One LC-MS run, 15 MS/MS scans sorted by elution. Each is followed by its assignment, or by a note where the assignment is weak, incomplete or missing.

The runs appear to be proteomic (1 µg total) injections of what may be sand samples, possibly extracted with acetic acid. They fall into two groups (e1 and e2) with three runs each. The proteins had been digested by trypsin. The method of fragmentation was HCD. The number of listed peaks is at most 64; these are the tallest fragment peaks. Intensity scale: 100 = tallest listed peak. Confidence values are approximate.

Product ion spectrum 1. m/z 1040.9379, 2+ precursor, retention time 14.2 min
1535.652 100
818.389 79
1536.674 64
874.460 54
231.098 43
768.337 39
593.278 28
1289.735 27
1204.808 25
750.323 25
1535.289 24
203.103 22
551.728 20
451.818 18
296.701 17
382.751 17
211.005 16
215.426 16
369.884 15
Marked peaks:
203.103: a2
231.098: b2
593.278: y5
768.337: y14(2+)
818.389: y7
1535.652: y14
Candidate: TEEGEPTTDDSTPQSTEEK
Certainty: uncertain, 60%

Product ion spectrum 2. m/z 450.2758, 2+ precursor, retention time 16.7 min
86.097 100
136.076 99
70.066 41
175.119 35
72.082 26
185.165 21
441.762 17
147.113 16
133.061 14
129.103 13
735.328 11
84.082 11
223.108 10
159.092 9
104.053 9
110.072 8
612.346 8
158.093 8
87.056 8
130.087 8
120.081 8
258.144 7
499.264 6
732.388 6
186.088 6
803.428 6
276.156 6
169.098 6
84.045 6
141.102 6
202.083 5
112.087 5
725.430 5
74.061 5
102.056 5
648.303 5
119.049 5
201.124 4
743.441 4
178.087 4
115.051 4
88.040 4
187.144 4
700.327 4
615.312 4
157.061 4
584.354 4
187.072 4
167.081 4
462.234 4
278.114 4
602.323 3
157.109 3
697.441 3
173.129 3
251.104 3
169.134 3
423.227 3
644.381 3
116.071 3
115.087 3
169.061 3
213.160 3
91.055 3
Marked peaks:
72.082: imm V
84.045: imm E-H2O
86.097: imm L/I
87.056: imm N
102.056: imm E
112.087: imm R-NH3
157.109: y1-H2O
158.093: y1-NH3
175.119: y1
441.762: precursor-NH3(2+)
499.264: b4
584.354: a5
612.346: b5
697.441: a6
725.430: b6
743.441: y6
Candidate: RVENLLR
Certainty: probable, 95%

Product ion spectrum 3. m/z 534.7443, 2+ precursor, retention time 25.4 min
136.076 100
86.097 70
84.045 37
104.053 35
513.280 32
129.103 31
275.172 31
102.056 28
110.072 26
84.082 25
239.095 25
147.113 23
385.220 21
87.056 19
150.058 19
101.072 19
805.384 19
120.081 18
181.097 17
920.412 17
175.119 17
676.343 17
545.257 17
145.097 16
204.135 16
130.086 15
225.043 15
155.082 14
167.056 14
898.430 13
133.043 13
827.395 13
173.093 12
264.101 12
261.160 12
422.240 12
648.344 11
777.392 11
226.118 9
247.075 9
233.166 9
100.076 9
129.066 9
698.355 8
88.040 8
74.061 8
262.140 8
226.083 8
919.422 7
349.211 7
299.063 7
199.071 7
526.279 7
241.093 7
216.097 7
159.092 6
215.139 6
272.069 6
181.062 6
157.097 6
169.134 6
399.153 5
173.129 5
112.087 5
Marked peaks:
84.045: imm E-H2O
86.097: imm L/I
87.056: imm N
88.040: imm D
101.072: imm Q
102.056: imm E
104.053: imm M
112.087: imm R-NH3
136.076: imm Y
150.058: y1
247.075: y2-NH3
264.101: y2
385.220: b3
513.280: b4
648.344: a5
676.343: b5
777.392: a6
805.384: b6
919.422: b7
Candidate: RIDQYENM
Certainty: secure, 98%

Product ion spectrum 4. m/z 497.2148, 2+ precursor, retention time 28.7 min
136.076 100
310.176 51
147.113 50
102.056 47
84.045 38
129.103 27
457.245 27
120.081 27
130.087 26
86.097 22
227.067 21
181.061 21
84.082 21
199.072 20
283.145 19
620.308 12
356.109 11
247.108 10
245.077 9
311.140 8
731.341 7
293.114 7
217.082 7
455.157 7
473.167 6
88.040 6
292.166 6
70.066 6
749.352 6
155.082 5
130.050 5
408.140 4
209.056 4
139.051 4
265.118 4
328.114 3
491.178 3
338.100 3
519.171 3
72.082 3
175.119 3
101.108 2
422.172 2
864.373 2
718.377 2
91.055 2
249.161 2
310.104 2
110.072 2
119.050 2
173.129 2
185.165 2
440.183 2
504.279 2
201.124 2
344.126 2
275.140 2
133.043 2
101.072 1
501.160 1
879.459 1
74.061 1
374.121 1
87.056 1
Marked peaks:
84.045: imm E-H2O
84.082: imm K-NH3
88.040: imm D
101.108: imm K
102.056: a1
120.081: imm F
129.103: y1-H2O
130.087: y1-NH3
136.076: imm Y
147.113: y1
217.082: a2
227.067: b2-H2O
245.077: b2
265.118: EY-CO internal
283.145: YF-CO internal
292.166: y2-H2O
293.114: EY internal
310.176: y2
311.140: YF internal
356.109: b3-H2O
374.121: b3
408.140: DEY internal
422.172: EYF-H2O internal
440.183: EYF internal
457.245: y3
519.171: b4-H2O
620.308: y4
731.341: y5-H2O
749.352: y5
864.373: y6
Candidate: EDEYFYK
Certainty: secure, 99%

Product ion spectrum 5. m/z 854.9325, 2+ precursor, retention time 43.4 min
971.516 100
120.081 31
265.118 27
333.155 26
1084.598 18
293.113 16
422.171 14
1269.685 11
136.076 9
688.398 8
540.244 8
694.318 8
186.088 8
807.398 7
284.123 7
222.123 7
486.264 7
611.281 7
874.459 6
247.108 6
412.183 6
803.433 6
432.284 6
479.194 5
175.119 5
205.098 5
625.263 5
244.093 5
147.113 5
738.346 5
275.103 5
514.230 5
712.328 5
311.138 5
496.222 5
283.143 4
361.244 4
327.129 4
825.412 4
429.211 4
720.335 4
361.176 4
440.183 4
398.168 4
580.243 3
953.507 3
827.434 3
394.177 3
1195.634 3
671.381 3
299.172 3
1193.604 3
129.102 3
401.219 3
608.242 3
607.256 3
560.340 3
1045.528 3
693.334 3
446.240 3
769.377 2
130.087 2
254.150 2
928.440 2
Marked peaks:
120.081: imm F
129.102: y1-H2O
130.087: y1-NH3
136.076: imm Y
147.113: y1
186.088: GQ internal
205.098: FG internal
244.093: DQ internal
265.118: a2
275.103: b2-H2O
283.143: YF-CO internal
284.123: PAD internal
293.113: b2
299.172: GQL internal
311.138: YF internal
333.155: FGQ internal
361.244: y3
412.183: a3
422.171: b3-H2O
429.211: QQAT internal
432.284: y4
440.183: b3
446.240: FGQL internal
479.194: b4-H2O
486.264: y9(2+)
496.222: YFGQ internal
540.244: PADQQ internal
560.340: y5
607.256: b5-H2O
608.242: b5-NH3
611.281: PADQQA internal
625.263: b5
688.398: y6
720.335: b6-H2O
738.346: b6
803.433: y7
874.459: y8
953.507: y9-H2O
971.516: y9
1084.598: y10
1195.634: y11-NH3
1269.685: y12
Candidate: EYFGQLPADQQATLK
Certainty: secure, 99%

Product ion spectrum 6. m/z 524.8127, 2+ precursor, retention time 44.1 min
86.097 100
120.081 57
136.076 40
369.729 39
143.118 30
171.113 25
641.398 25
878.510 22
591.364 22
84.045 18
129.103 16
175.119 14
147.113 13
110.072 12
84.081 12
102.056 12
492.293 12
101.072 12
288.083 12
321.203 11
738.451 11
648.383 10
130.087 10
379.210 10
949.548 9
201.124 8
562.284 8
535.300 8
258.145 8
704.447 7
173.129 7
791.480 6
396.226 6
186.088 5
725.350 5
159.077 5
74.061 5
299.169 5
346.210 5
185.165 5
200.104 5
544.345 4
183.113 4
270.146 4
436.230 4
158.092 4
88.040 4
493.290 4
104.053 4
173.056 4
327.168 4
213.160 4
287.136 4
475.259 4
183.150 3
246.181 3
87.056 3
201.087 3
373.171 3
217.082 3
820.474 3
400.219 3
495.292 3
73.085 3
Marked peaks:
86.097: imm L/I
120.081: imm F
143.118: a2
158.092: y1-NH3
159.077: AS internal
171.113: b2
173.129: SI-CO internal
175.119: y1
183.113: SI-H2O internal
185.165: IV-CO internal
201.124: SI internal
213.160: IV internal
258.145: b3
327.168: b4-H2O
379.210: y3
492.293: y4
591.364: y5
704.447: y6
791.480: y7
878.510: y8
949.548: y9
Candidate: VASSIVIGFR
Certainty: secure, 99%

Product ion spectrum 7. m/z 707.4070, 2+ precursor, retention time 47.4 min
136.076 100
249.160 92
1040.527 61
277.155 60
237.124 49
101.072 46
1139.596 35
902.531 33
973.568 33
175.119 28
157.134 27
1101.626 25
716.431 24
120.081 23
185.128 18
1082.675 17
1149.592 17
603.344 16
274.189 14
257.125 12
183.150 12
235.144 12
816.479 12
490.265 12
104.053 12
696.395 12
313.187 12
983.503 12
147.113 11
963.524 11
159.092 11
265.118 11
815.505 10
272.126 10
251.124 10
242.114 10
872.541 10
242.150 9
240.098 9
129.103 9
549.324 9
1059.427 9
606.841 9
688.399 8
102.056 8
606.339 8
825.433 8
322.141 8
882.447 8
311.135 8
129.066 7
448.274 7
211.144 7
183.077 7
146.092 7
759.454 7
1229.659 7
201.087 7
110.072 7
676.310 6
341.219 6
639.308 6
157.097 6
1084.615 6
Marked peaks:
101.072: imm Q
102.056: imm E
157.134: a2
175.119: y1
185.128: b2
274.189: y2
313.187: b3
490.265: y4
603.344: y5
606.339: y11-H2O(2+)
606.841: y11-H2O(2+) M+1
716.431: y6
815.505: y7
902.531: y8
973.568: y9
1101.626: y10
Candidate: ALQQASVIISEVR
Certainty: secure, 99%
Likely co-fragmented peptide: LYVGGTEFTTSIK, charge 2, m/z 708.38; its peaks: y1 147.113, b2 277.155, y4 448.274, y5 549.324, y6 696.395, y7 825.433, y9 983.503, y10 1040.527, y11 1139.596

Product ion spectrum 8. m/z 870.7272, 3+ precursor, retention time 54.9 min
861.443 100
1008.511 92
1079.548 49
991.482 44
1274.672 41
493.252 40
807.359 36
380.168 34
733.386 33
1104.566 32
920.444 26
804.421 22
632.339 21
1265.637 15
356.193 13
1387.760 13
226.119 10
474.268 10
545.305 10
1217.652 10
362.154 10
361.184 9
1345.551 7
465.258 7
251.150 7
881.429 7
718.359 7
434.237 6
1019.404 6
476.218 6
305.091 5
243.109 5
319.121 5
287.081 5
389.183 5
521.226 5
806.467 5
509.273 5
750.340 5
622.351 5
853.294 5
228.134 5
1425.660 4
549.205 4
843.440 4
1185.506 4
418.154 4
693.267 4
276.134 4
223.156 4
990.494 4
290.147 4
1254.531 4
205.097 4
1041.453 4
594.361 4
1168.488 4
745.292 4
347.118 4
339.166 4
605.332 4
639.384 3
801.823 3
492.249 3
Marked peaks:
205.097: FG internal
223.156: HI-CO internal
226.119: PQ internal
243.109: b2
251.150: HI internal
276.134: AFG internal
287.081: C(cam)GS-H2O internal
290.147: y2
305.091: C(cam)GS internal
319.121: C(cam)W-CO internal
347.118: C(cam)W internal
361.184: y3
362.154: b3-H2O
380.168: b3
389.183: PQY internal
418.154: C(cam)WA internal
465.258: a4
474.268: y4
493.252: b4
545.305: y5
632.339: y6
693.267: PQYC(cam)GS internal
718.359: b6
733.386: y7
804.421: y8
843.440: y9-H2O
861.443: y9
881.429: b7
990.494: y10-H2O
991.482: y10-NH3
1008.511: y10
1041.453: b8
1079.548: y11
1168.488: b10-NH3
1185.506: b10
1265.637: y12
1345.551: b11
1425.660: y13
Candidate: NQHIPQYC(cam)GSC(cam)WAFGATSALADR
Certainty: secure, 99%

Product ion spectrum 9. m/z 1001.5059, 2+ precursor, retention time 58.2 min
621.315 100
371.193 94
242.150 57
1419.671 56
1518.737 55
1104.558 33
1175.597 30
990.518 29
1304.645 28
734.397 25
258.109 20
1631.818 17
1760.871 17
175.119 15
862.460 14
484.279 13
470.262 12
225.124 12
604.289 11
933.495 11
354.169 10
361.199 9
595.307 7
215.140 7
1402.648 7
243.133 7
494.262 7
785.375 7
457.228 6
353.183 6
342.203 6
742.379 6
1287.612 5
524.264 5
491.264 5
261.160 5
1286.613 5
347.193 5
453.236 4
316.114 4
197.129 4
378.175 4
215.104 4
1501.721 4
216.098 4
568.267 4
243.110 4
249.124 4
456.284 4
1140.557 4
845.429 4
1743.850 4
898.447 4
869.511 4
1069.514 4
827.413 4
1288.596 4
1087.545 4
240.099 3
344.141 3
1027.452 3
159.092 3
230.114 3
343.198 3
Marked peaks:
159.092: imm W
175.119: y1
215.104: VD internal
215.140: EI-CO internal
225.124: b2-NH3
230.114: QE-CO internal
240.099: QE-H2O internal
242.150: b2
243.110: ANG internal
243.133: EI internal
258.109: QE internal
316.114: DEA internal
342.203: EIV internal
343.198: a3
353.183: b3-H2O
354.169: b3-NH3
361.199: y2
371.193: b3
456.284: a4
457.228: EIVD internal
470.262: QEIV internal
484.279: b4
524.264: y3
604.289: y4-NH3
621.315: y4
734.397: y5
827.413: b7
845.429: y6-NH3
862.460: y6
898.447: b8
933.495: y7
990.518: y8
1069.514: b10
1104.558: y9
1140.557: b11
1175.597: y10
1287.612: y11-NH3
1304.645: y11
1402.648: y12-NH3
1419.671: y12
1501.721: y13-NH3
1518.737: y13
1631.818: y14
1743.850: y15-NH3
1760.871: y15
Candidate: IQEIVDEANGAQLPYWR
Certainty: secure, 99%

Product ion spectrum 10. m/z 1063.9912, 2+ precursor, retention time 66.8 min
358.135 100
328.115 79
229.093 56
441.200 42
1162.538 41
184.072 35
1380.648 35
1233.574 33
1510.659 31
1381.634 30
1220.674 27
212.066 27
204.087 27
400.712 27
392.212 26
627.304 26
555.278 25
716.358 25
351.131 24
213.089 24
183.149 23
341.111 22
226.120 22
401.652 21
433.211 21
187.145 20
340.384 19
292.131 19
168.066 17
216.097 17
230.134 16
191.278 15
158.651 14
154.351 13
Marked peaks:
212.066: b2-NH3
229.093: b2
292.131: FSG internal
341.111: b3-NH3
358.135: b3
392.212: y4
555.278: y5
1162.538: y11
1233.574: y12
1380.648: y13
Candidate: NNEFLEFATFSGNTYGTSK
Certainty: probable, 90%

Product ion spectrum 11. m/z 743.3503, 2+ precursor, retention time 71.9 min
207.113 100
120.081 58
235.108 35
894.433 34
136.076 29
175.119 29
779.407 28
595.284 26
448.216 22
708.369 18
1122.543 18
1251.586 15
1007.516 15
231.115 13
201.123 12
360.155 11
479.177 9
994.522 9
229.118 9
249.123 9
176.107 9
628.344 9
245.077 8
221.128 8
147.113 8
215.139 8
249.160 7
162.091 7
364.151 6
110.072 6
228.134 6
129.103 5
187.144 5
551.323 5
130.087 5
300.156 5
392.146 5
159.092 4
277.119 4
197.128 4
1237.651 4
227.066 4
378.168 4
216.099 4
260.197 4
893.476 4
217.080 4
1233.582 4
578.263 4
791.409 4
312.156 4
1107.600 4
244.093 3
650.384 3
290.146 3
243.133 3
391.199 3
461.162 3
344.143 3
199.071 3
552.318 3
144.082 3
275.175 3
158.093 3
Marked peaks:
120.081: imm F
158.093: y1-NH3
175.119: y1
199.071: TD-H2O internal
201.123: DL-CO internal
207.113: a2
217.080: TD internal
227.066: ED-H2O internal
229.118: DL internal
235.108: b2
245.077: ED internal
249.123: FE-CO internal
277.119: FE internal
290.146: y2
300.156: LDA internal
344.143: DLD internal
364.151: b3
392.146: FED internal
448.216: y4
461.162: b4-H2O
479.177: b4
578.263: y5-NH3
595.284: y5
708.369: y6
779.407: y7
894.433: y8
1007.516: y9
1122.543: y10
1233.582: y11-H2O
1251.586: y11
Candidate: SFEDLDALFGTDR
Certainty: secure, 99%

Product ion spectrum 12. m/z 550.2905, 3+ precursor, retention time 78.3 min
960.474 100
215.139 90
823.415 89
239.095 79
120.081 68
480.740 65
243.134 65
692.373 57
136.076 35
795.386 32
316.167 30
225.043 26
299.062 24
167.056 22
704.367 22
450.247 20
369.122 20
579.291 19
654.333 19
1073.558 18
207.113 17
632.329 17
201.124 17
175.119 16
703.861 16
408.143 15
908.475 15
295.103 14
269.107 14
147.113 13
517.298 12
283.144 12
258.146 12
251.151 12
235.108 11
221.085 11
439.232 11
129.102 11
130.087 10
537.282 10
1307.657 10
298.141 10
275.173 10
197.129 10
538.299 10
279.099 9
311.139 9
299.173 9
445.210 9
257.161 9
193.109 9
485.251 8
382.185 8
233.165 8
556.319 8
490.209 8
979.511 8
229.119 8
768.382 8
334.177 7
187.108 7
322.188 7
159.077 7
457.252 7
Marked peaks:
120.081: imm F
175.119: y1
187.108: VS internal
201.124: EV-CO internal
207.113: SF-CO internal
215.139: a2
229.119: EV internal
235.108: SF internal
243.134: b2
251.151: IH internal
269.107: HM internal
316.167: VSF-H2O internal
322.188: y2
334.177: VSF internal
450.247: y3
480.740: y7(2+)
485.251: SFIH internal
537.282: y8(2+)
579.291: y4
654.333: y10(2+)
692.373: y5
703.861: y11(2+)
704.367: y11(2+) M+1
768.382: y12(2+)
823.415: y6
960.474: y7
1073.558: y8
1307.657: y10
Candidate: LEVSFIHMLEQFR
Certainty: secure, 99%

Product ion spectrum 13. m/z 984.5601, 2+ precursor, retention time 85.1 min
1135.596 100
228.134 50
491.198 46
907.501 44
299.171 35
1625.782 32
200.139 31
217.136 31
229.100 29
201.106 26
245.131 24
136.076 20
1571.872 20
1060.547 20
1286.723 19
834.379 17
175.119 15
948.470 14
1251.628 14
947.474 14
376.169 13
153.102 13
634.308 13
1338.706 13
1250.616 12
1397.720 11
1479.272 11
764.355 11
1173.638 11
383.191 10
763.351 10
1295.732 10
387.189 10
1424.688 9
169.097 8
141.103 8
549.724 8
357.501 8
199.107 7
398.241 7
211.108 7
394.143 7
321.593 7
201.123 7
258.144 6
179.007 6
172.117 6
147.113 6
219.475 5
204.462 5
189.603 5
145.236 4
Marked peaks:
147.113: y1
200.139: a2
211.108: b2-NH3
228.134: b2
258.144: y2-H2O
299.171: b3
387.189: y3-H2O
398.241: b4
634.308: y5
763.351: y6
834.379: y7
947.474: y8
948.470: y8 M+1
1060.547: y9
1173.638: y10
1286.723: y11
Candidate: NIAVGGGLLLLLAETQEEK
Certainty: secure, 99%

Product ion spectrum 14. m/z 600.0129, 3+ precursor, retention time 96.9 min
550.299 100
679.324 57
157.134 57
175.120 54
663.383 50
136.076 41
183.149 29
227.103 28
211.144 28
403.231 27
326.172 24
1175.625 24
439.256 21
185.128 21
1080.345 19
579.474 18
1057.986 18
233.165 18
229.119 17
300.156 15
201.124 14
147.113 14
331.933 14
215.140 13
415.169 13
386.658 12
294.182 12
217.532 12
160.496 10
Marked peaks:
157.134: a2
175.120: y1
183.149: PI-CO internal
185.128: b2
201.124: ID-CO internal
211.144: PI internal
229.119: ID internal
300.156: b3
326.172: IDP internal
403.231: y3
439.256: IDPI internal
550.299: y4
663.383: y5
Candidate: AIDPIIDLGNLLFIDR
Certainty: probable, 90%

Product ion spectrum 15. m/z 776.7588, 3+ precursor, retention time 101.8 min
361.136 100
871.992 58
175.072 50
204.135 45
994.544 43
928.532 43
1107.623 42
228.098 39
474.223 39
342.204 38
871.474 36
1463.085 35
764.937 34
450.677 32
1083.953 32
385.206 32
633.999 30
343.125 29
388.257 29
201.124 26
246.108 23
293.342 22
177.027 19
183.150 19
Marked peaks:
175.072: b2
204.135: y2
228.098: b3-H2O
246.108: b3
342.204: DII internal
343.125: b4-H2O
361.136: b4
385.206: DVIG internal
388.257: y4
474.223: b5
994.544: y9
1107.623: y10
Candidate: SSADIIDVIGLHLLMTNFLAGK
Certainty: probable, 90%